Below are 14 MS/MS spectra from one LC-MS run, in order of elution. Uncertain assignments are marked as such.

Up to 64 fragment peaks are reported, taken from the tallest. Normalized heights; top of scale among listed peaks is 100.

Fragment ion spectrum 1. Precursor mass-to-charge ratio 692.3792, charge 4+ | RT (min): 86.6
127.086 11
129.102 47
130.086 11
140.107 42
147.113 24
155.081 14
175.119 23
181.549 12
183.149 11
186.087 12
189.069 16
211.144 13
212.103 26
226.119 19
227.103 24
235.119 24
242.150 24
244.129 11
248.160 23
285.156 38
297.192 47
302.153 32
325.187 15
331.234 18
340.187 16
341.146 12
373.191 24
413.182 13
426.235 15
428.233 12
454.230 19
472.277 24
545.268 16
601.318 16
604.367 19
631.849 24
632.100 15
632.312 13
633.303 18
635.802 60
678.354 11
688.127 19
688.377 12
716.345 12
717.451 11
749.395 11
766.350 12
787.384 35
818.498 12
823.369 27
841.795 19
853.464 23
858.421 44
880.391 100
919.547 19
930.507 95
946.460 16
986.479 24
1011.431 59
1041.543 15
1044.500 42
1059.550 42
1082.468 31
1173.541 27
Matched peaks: y(1) at 147.113, y(2) at 248.160, y(6) at 604.367, y(7) at 717.451, y(8) at 818.498, y(9) at 919.547, y(16)^2 at 853.464, y(24)^3 at 841.795, b(2) at 244.129, y(1)-H2O at 129.102, y(1)-NH3 at 130.086, b(2)-H2O at 226.119, b(2)-NH3 at 227.103, precursor-NH3^4 at 688.127, precursor-NH3^4+i at 688.377
Plausible peptides:
* DKPHVNVGTIGHVDHGK[Propionyl]TTLTAAITK: 0.35
* something unlisted: 0.65
Measured neutral mass: 2765.488 Da

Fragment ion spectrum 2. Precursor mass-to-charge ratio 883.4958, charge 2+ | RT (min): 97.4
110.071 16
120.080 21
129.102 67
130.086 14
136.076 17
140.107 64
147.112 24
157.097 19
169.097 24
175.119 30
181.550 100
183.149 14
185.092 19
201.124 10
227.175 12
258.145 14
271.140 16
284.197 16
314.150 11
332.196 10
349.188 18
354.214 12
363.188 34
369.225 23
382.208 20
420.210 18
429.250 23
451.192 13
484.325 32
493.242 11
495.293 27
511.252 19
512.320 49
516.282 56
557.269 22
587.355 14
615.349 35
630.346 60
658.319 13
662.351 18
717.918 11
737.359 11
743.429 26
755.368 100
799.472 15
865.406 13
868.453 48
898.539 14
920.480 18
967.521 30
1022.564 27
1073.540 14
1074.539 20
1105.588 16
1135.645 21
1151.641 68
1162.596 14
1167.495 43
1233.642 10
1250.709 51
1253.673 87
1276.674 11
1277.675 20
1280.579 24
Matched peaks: y(1) at 147.112, y(4) at 420.210, y(5) at 557.269, y(6) at 658.319, y(7) at 755.368, y(8) at 868.453, y(9) at 967.521, y(10) at 1151.641, y(11) at 1250.709, y(12)^2 at 717.918, b(2) at 185.092, b(4) at 516.282, b(5) at 615.349, b(6) at 799.472, b(7) at 898.539, y(1)-H2O at 129.102, y(1)-NH3 at 130.086, y(7)-H2O at 737.359, b(3)-H2O at 314.150, a(2) at 157.097, a(5) at 587.355, int PFK[Propionyl] at 429.250, int PTHD at 451.192, immonium H at 110.071, immonium F at 120.080
Plausible peptides:
* SPFK[Propionyl]VK[Propionyl]VLPTHDASK: 0.90
Protein match: Filamin-A (FLNA, P21333) | Measured neutral mass: 1764.977 Da

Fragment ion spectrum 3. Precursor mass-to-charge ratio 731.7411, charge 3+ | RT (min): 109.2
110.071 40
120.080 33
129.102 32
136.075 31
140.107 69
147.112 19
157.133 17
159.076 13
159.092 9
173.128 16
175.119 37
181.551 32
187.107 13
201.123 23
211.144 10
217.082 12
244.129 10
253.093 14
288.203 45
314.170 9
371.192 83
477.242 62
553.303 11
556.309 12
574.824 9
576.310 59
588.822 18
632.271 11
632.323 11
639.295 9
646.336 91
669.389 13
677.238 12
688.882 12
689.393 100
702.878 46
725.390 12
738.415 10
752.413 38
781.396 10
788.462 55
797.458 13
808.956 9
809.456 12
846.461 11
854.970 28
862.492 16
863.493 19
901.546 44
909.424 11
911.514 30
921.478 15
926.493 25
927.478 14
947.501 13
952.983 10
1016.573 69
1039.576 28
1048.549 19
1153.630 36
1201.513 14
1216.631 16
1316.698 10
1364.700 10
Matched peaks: y(1) at 175.119, y(5) at 477.242, y(6) at 576.310, y(7) at 689.393, y(8) at 788.462, y(9) at 901.546, y(10) at 1016.573, y(11) at 1153.630, y(15)^2 at 797.458, y(16)^2 at 854.970, y(17)^2 at 911.514, y(18)^3 at 669.389, b(3) at 371.192, b(8) at 926.493, b(9) at 1039.576, b(10)^2 at 588.822, b(11)^2 at 646.336, b(12)^2 at 702.878, b(13)^2 at 752.413, b(14)^2 at 808.956, y(13)-H2O^2 at 688.882, y(16)-NH3^2 at 846.461, a(2) at 159.076, int DK at 244.129, int HD at 253.093, immonium H at 110.071, b(14)^2+i at 809.456
Plausible peptides:
* DAK[Propionyl]LDKAQIHDLVLVGGSTR picked at isotope +1: 0.90
Protein match: Heat shock 70 kDa protein 1A (HSPA1A, P0DMV8) | Measured neutral mass: 2192.201 Da (M+1 peak)

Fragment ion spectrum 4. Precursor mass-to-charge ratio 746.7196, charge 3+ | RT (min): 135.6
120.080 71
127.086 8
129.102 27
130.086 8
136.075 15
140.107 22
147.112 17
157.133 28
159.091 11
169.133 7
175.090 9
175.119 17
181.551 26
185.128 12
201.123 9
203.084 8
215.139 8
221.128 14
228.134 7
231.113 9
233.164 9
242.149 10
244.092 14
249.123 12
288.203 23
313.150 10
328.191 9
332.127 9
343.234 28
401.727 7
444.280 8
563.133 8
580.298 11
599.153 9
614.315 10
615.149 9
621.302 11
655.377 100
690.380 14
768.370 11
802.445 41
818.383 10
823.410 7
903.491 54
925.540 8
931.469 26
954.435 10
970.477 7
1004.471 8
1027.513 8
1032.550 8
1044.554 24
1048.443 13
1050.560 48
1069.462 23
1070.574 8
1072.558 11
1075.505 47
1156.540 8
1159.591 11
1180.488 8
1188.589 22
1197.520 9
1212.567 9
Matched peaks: y(1) at 147.112, y(3) at 343.234, y(4) at 444.280, y(6) at 655.377, y(6)^2 at 328.191, y(7) at 802.445, y(7)^2 at 401.727, y(8) at 903.491, y(9) at 1050.560, y(18)^2 at 1027.513, b(2) at 185.128, b(9) at 1004.471, b(10) at 1075.505, b(11) at 1188.589, y(1)-H2O at 129.102, y(1)-NH3 at 130.086, y(9)-H2O at 1032.550, a(2) at 157.133, int FT-CO at 221.128, int FT-H2O at 231.113, int LQ at 242.149, int QD at 244.092, int FT at 249.123, int PNT at 313.150, immonium F at 120.080
Plausible peptides:
* ALQDFKEGN[Deamidated]AIFTFPNTPVK: 0.85
* ALQ[Deamidated]DFKEGNAIFTFPNTPVK: 0.05
These differ only in where the modification sits.
Protein match: Sulfide:quinone oxidoreductase, mitochondrial (SQOR, Q9Y6N5) | Measured neutral mass: 2237.137 Da

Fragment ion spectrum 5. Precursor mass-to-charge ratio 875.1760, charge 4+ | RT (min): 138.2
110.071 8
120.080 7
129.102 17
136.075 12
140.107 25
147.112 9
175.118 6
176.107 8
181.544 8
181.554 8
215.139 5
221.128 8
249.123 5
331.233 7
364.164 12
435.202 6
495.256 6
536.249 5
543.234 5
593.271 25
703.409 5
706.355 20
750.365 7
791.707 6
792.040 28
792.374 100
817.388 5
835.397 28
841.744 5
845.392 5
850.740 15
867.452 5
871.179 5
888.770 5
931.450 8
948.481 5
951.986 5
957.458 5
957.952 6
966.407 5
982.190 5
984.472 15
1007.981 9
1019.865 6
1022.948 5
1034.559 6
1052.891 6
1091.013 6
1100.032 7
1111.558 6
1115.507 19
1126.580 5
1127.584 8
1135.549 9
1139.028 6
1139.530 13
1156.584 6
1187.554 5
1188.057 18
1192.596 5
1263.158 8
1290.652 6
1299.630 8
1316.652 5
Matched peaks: y(1) at 147.112, y(3) at 364.164, y(4) at 435.202, y(5) at 536.249, y(6) at 593.271, y(7) at 706.355, y(8) at 835.397, y(9) at 948.481, y(18)^2 at 957.458, y(19)^2 at 1007.981, y(20)^2 at 1100.032, y(21)^2 at 1135.549, b(6) at 750.365, b(8) at 984.472, b(9) at 1115.507, b(11) at 1299.630, b(12)^3 at 495.256, b(22)^3 at 850.740, b(24)^3 at 931.450, y(1)-H2O at 129.102, y(8)-H2O at 817.388, immonium H at 110.071, immonium Y at 136.075, y(18)^2+i at 957.952
Plausible peptides:
* KSEIEYYAMLAK[Propionyl]TGVHHYSGNNIELGTAC[Carbamidomethyl]GK: 0.90
Protein match: Large ribosomal subunit protein eL30 (RPL30, P62888) | Measured neutral mass: 3496.675 Da

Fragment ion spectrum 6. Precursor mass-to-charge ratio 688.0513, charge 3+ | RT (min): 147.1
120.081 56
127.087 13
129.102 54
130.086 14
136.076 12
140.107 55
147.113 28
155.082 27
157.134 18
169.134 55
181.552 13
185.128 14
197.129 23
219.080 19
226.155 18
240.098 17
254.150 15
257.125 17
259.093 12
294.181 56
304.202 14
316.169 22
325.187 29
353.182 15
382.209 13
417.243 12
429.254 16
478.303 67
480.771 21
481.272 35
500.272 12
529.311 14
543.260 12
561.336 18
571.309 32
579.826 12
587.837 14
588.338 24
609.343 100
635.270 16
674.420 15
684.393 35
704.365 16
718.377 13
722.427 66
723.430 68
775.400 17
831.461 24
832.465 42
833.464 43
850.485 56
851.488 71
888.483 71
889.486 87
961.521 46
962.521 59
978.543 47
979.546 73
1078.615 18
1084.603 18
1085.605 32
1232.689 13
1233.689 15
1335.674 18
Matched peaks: y(1) at 147.113, y(2) at 294.181, y(3) at 478.303, y(4) at 609.343, y(5) at 722.427, y(6) at 850.485, y(7) at 978.543, y(9)^2 at 587.837, b(2) at 185.128, b(5) at 571.309, b(6) at 684.393, b(7) at 831.461, b(8) at 888.483, b(10) at 1084.603, y(1)-H2O at 129.102, y(1)-NH3 at 130.086, y(6)-NH3 at 833.464, y(7)-NH3 at 961.521, a(2) at 157.134, int GP-CO at 127.087, int GP at 155.082, int PV-CO at 169.134, int PV at 197.129, int GPV at 254.150, int QQ at 257.125, int EE at 259.093, int MK[Propionyl] at 316.169, int PVQ at 325.187, int GPVQ at 382.209, int IMK[Propionyl] at 429.254, int KEEI at 500.272, immonium F at 120.081
Plausible peptides:
* IAKEEIFGPVQQIMK[Propionyl]FK: 0.90
Protein match: Aldehyde dehydrogenase 1A1 (ALDH1A1, P00352) | Measured neutral mass: 2061.132 Da

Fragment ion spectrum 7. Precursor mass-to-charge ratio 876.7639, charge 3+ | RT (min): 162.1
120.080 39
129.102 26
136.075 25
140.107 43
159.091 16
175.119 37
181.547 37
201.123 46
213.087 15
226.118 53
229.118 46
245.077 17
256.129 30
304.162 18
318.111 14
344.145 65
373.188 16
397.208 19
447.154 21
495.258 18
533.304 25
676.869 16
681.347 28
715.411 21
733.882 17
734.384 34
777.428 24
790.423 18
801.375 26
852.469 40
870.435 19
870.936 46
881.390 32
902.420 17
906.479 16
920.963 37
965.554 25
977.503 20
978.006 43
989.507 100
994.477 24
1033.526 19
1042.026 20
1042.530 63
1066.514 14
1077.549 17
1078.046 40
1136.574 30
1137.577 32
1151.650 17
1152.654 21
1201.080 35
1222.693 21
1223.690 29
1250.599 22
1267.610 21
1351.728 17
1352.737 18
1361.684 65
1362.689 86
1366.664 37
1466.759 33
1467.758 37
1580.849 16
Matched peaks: y(1) at 175.119, y(2) at 304.162, y(8)^2 at 533.304, y(9) at 1152.654, y(10) at 1223.690, y(11) at 1352.737, y(11)^2 at 676.869, y(12) at 1466.759, y(12)^2 at 733.882, y(13)^2 at 790.423, y(14)^2 at 870.435, y(15)^2 at 920.963, y(16)^2 at 977.503, y(17)^2 at 1042.026, y(18)^2 at 1077.549, b(2) at 229.118, b(3) at 344.145, y(17)-NH3^2 at 1033.526, a(2) at 201.123, int DMA at 318.111, int EDMA at 447.154, y(16)^2+i at 978.006, y(18)^2+i at 1078.046, y(12)+i at 1467.758
Plausible peptides:
* VEDMAELTC[Carbamidomethyl]LNEASVLHNLK[Carbamidomethyl]ER: 0.55
* VEDMAELTC[Carbamidomethyl]LNEASVLH[Carbamidomethyl]NLKER: 0.20
* something unlisted: 0.25
These differ only in where the modification sits.
Measured neutral mass: 2627.270 Da

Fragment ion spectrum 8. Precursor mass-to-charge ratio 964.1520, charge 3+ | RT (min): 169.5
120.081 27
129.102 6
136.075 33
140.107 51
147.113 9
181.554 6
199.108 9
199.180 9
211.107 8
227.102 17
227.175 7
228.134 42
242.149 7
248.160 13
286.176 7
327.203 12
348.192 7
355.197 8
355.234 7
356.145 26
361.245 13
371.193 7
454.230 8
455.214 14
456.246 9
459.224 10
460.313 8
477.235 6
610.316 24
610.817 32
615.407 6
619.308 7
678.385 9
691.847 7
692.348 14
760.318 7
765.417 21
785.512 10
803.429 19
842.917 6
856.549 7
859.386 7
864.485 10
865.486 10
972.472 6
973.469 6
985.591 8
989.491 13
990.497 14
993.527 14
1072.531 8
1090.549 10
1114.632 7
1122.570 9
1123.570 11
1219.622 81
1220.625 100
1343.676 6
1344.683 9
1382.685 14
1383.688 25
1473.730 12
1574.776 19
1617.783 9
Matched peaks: y(1) at 147.113, y(2) at 248.160, y(3) at 361.245, y(4) at 460.313, y(6) at 678.385, y(7) at 765.417, y(8) at 864.485, y(9) at 993.527, y(10) at 1122.570, y(11) at 1219.622, y(11)^2 at 610.316, y(12) at 1382.685, y(12)^2 at 691.847, b(2) at 228.134, b(3) at 327.203, b(4) at 456.246, b(5) at 619.308, b(6) at 803.429, b(8) at 989.491, b(9) at 1090.549, y(1)-H2O at 129.102, b(2)-NH3 at 211.107, b(8)-NH3 at 972.472, b(9)-H2O at 1072.531, b(11)-H2O at 1343.676, int PE-CO at 199.108, int PE at 227.102, int K[Propionyl]G at 242.149, int TK[Propionyl] at 286.176, int YK[Propionyl] at 348.192, int PEE at 356.145, int K[Propionyl]GE at 371.193, int PEEV at 455.214, int EYK[Propionyl]-H2O at 459.224, int EYK[Propionyl] at 477.235, immonium F at 120.081, immonium Y at 136.075, y(11)^2+i at 610.817, y(8)+i at 865.486, b(8)-NH3+i at 973.469, b(8)+i at 990.497, y(10)+i at 1123.570, y(11)+i at 1220.625, b(11)-H2O+i at 1344.683
Plausible peptides:
* VQVEYK[Propionyl]GETK[Propionyl]SFYPEEVSSMVLTK: 0.90
Protein match: Heat shock cognate 71 kDa protein (HSPA8, P11142) | Measured neutral mass: 2889.434 Da

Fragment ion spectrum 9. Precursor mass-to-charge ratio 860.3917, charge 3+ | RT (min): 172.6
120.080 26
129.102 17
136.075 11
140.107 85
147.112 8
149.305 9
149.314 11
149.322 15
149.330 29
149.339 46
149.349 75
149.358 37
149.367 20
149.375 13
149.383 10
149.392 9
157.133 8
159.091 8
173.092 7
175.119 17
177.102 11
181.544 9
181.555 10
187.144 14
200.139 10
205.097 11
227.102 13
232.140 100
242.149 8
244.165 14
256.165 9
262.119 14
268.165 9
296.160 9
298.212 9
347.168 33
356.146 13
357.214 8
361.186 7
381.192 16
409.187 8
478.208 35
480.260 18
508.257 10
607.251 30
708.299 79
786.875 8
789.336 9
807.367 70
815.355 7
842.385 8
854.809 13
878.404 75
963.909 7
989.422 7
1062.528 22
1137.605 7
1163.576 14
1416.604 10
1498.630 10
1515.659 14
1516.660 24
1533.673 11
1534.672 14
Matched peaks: y(1) at 175.119, y(2) at 232.140, b(2) at 205.097, b(3) at 262.119, b(4) at 409.187, b(5) at 508.257, b(7) at 815.355, b(9) at 989.422, y(14)-H2O^2 at 786.875, b(14)-H2O at 1498.630, a(2) at 177.102, a(4) at 381.192, a(5) at 480.260, immonium F at 120.080
Plausible peptides:
* GFGFVC[Carbamidomethyl]FSSPEEATK[Acetyl]AVTEM[Oxidation]NGR: 0.40
* something unlisted: 0.60
Measured neutral mass: 2578.153 Da

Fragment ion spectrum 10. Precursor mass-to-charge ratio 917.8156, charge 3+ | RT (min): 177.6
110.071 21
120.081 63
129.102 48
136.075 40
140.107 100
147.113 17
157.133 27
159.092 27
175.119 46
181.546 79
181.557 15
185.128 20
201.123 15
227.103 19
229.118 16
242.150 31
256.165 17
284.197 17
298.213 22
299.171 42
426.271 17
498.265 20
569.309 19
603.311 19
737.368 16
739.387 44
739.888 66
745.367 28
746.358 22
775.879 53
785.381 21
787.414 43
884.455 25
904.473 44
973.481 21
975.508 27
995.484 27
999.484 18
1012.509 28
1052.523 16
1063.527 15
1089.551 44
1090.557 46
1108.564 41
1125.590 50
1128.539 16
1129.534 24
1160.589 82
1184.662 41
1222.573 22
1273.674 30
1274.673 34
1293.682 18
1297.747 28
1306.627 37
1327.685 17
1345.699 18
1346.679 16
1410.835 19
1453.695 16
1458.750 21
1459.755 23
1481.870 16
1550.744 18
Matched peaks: y(1) at 175.119, y(5) at 603.311, y(8) at 904.473, y(9) at 975.508, y(10) at 1089.551, y(11) at 1160.589, y(12) at 1273.674, y(14) at 1458.750, b(11) at 995.484, b(12) at 1108.564, b(15)^2 at 739.387, y(13)-NH3 at 1327.685, b(12)-H2O at 1090.557, b(13)-H2O at 1274.673, b(15)-H2O at 1459.755, b(16)-NH3^2 at 787.414, int AIA at 256.165, int NAI at 299.171, b(15)^2+i at 739.888
Plausible peptides:
* KGGPSPGDVEAIK[Propionyl]NAIANASTLAEVER picked at isotope +1: 0.35
* something unlisted: 0.65
Measured neutral mass: 2750.425 Da (M+1 peak)

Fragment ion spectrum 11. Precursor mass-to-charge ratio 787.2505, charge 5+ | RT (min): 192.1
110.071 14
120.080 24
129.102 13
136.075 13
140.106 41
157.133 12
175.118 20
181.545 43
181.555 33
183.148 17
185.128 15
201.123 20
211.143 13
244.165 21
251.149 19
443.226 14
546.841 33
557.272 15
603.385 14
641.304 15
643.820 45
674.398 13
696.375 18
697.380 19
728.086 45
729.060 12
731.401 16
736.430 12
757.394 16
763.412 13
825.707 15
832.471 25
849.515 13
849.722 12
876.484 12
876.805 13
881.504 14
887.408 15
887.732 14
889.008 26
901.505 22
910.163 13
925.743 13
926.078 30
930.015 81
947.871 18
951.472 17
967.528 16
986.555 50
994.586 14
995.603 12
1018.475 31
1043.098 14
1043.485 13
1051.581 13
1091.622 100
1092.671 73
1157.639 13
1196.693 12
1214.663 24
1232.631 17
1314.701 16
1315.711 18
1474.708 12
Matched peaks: nothing assigned
Plausible peptides: no confident match
Measured neutral mass: 3931.216 Da

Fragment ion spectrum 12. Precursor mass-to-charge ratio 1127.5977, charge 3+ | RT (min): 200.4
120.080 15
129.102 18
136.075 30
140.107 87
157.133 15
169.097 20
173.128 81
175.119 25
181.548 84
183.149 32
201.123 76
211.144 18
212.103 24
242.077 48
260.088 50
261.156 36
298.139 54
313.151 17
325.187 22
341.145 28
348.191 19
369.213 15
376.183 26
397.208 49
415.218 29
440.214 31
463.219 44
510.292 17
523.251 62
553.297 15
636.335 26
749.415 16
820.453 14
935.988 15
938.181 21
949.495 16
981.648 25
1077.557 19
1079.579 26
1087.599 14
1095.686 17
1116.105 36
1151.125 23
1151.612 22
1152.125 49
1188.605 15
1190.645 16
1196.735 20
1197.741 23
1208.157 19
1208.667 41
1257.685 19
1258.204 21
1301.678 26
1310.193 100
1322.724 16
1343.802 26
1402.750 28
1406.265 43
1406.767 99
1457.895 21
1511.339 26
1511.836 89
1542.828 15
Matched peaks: y(2) at 261.156, y(3) at 376.183, y(4) at 523.251, y(5) at 636.335, y(6) at 749.415, y(7) at 820.453, y(8) at 949.495, y(9) at 1077.557, y(10) at 1190.645, y(23)^2 at 1402.750, b(2) at 201.123, b(12) at 1511.836, y(1)-H2O at 129.102, y(22)-H2O^2 at 1301.678, b(4)-NH3 at 397.208, a(2) at 173.128, int PK[Propionyl]ID at 510.292, immonium F at 120.080, immonium Y at 136.075
Plausible peptides:
* SIVNYK[Propionyl]PK[Propionyl]IDQLEGDHQLIQEALIFDNK: 0.40
* something unlisted: 0.60
Measured neutral mass: 3379.771 Da

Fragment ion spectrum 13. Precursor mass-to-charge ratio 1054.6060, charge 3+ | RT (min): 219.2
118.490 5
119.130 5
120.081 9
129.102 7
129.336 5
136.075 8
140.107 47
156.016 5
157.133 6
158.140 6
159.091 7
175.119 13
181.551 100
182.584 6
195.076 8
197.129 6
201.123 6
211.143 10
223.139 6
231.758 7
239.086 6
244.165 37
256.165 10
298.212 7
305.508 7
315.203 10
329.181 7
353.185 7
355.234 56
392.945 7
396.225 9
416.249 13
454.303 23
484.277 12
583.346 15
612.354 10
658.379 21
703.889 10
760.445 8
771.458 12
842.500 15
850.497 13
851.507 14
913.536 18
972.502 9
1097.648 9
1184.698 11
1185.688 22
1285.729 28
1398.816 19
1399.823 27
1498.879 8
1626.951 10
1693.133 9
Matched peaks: y(2) at 244.165, y(3) at 315.203, y(4) at 416.249, y(6) at 658.379, y(7) at 771.458, y(8) at 842.500, y(9) at 913.536, y(10) at 1097.648, y(11) at 1184.698, y(12) at 1285.729, y(13) at 1398.816, b(3) at 355.234, b(4) at 454.303, b(5) at 583.346, b(8) at 850.497, y(1)-H2O at 129.102, b(14)-NH3^2 at 703.889, int SI at 201.123, int AK[Propionyl] at 256.165, int AIL at 298.212, int SIQ at 329.181, int AK[Propionyl]VE at 484.277, b(8)+i at 851.507, y(13)+i at 1399.823
Plausible peptides:
* VAK[Propionyl]VEPAVSSVVNSIQVLTSK[Propionyl]AAILETAPK: 0.90
Protein match: Ribosome-binding protein 1 (RRBP1, Q9P2E9) | Measured neutral mass: 3160.796 Da

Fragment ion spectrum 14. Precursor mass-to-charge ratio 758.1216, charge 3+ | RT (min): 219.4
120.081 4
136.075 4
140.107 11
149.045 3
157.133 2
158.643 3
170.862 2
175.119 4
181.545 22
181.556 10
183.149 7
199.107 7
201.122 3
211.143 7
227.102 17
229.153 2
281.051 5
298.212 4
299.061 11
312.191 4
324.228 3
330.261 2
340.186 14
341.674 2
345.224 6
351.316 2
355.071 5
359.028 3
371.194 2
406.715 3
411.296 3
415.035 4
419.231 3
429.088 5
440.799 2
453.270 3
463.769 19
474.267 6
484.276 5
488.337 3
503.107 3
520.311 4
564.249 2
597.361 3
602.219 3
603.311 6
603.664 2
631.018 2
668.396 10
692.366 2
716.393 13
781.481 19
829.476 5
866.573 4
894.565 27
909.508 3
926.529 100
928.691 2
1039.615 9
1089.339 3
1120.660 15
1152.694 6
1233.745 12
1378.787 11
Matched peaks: y(1) at 175.119, y(3) at 345.224, y(4) at 474.267, y(5) at 603.311, y(6) at 716.393, y(7) at 829.476, y(8) at 926.529, y(8)^2 at 463.769, y(9) at 1039.615, y(9)^2 at 520.311, y(10) at 1152.694, y(12) at 1378.787, b(2) at 298.212, b(4) at 484.276, b(5) at 668.396, b(6) at 781.481, b(7) at 894.565, b(9) at 1120.660, b(10) at 1233.745, y(8)-NH3 at 909.508, a(1) at 157.133, a(7) at 866.573, int LP-CO at 183.149, int PE-CO at 199.107, int LP at 211.143, int PE at 227.102, int ILP at 324.228, int LPE at 340.186, int GEK[Propionyl] at 371.194, int K[Propionyl]IL at 411.296, int ILPE at 453.270
Plausible peptides:
* K[Propionyl]LGEK[Propionyl]ILPEIIPILEEGLR: 0.75
* [Propionyl]-KLGEK[Propionyl]ILPEIIPILEEGLR: 0.15
These differ only in where the modification sits.
Protein match: Stalled ribosome sensor GCN1 (GCN1, Q92616) | Measured neutral mass: 2271.343 Da

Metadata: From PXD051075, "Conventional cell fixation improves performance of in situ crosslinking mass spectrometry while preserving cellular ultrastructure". Species listed for the study: Escherichia coli and Homo sapiens. Sample details: strain: A549; material: cells; treatment: 4% formaldehyde fixation; dose: 1 mM labeling reagent; time: 30 min labeling; medium: Ham's F-12K with 10% FBS. Proteolytic enzyme: trypsin. Data were collected with HCD fragmentation on Orbitrap Eclipse.